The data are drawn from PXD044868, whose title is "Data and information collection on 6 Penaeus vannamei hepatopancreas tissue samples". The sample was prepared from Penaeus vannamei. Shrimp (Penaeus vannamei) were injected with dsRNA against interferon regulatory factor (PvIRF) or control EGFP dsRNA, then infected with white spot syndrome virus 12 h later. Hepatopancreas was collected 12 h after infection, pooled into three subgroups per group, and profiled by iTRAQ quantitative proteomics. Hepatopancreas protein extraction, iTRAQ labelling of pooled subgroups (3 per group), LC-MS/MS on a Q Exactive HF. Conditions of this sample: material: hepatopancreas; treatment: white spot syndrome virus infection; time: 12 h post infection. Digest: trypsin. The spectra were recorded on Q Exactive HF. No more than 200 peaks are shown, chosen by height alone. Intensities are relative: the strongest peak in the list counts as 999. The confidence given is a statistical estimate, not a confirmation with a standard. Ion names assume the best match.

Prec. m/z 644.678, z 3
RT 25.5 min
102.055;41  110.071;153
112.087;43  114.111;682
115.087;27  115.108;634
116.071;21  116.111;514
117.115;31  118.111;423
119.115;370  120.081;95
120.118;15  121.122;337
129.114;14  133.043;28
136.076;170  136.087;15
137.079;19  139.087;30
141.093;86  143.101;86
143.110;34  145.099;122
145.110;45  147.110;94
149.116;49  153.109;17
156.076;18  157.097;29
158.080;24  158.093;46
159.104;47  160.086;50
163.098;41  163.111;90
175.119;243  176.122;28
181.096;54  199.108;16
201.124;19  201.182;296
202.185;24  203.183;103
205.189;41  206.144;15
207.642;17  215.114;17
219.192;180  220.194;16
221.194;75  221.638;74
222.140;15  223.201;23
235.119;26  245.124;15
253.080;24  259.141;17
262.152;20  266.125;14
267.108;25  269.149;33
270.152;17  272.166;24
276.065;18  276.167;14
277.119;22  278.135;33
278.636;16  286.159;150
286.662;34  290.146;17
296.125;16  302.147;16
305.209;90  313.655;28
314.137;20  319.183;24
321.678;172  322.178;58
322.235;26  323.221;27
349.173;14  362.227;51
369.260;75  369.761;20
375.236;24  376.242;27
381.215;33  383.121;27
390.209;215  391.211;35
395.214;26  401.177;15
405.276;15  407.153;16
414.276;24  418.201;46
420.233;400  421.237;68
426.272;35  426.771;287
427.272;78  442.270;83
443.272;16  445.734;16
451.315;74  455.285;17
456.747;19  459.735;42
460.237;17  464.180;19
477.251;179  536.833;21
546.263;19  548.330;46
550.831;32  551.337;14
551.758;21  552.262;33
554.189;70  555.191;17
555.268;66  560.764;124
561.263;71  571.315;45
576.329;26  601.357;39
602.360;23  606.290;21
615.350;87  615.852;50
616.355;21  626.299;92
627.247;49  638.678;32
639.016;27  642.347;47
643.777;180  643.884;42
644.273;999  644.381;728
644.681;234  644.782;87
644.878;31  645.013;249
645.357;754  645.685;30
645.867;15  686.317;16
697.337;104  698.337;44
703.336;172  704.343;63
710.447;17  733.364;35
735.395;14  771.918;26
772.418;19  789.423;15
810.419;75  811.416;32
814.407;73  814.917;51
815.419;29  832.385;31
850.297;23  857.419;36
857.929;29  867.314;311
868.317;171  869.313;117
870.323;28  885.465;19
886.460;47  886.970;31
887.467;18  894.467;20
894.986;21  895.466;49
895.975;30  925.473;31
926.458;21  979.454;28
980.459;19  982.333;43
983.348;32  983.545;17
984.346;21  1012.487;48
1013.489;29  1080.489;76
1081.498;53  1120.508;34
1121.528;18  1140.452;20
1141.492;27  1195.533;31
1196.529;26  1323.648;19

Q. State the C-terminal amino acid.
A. Arginine, R.

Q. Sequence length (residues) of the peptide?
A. The peptide is 12 residues long.

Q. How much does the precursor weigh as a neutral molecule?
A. Computed: 1931.012 Da. Method: (m/z − 1.00728) × 3.

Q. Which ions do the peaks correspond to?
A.
- 175.12: y1
- 390.21: y4
- 606.29: y6
- 703.34: y7
- 832.39: y8
- 979.45: y9
- 1080.49: y10
- 1195.53: y11
- 369.26: b1++
- 426.77: b2++
- 550.83: b4++
- 615.35: b5++
- 771.92: b8++
- 158.09: y1-NH3
- 215.11: y2-NH3
- 302.15: y3-NH3
- 686.32: y7-NH3
- 638.68: p-H2O+++
- 644.68: p+++
- 296.13: internal PTD-H2O
- 314.14: internal PTD
- 102.06: immonium E
- 112.09: immonium R-NH3
- 129.11: immonium R
- 114.11: reporter ion
- 115.11: reporter ion
- 116.11: reporter ion
- 117.12: reporter ion
- 118.11: reporter ion
- 119.12: reporter ion
- 120.12: reporter ion
- 121.12: reporter ion
- 176.12: y1 isotope
- 369.76: b1++ isotope
- 391.21: y4 isotope
- 427.27: b2++ isotope
- 551.34: b4++ isotope
- 615.85: b5++ isotope
- 616.36: b5++ 2nd isotope
- 639.02: p-H2O+++ isotope
- 645.01: p+++ isotope
- 704.34: y7 isotope
- 772.42: b8++ isotope
- 980.46: y9 isotope
- 1081.50: y10 isotope
- 1196.53: y11 isotope

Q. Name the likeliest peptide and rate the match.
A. [+304.2054]-K[+304.2054]DTFEPTDASGR
Conf.: very strong, 99%